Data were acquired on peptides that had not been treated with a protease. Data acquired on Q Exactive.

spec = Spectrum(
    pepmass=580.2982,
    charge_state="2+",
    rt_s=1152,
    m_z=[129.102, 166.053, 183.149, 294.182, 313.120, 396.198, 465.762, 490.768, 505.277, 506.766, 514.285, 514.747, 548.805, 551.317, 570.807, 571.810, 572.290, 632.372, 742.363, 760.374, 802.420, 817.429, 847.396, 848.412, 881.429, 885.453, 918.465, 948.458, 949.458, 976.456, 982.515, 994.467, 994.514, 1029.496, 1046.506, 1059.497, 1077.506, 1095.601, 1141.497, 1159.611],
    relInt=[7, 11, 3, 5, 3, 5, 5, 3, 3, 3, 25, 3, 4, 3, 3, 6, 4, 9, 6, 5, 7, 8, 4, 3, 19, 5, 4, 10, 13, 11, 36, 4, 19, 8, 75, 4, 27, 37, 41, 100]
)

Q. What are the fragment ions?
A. y2 = 294.18; y4 = 551.32; y6 = 802.42; y7 = 949.46; y8 = 1046.51; b8 = 994.51; y7-CH4SO = 885.45; y8-CH4SO = 982.52; y8-NH3 = 1029.50; y8-H2O(2+) = 514.75; b7-H2O = 848.41; a2 = 183.15

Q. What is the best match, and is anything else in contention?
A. LPM(+15.99)NHKEKF (0.99)

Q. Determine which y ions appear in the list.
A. y2, y4, y6, y7 and y8.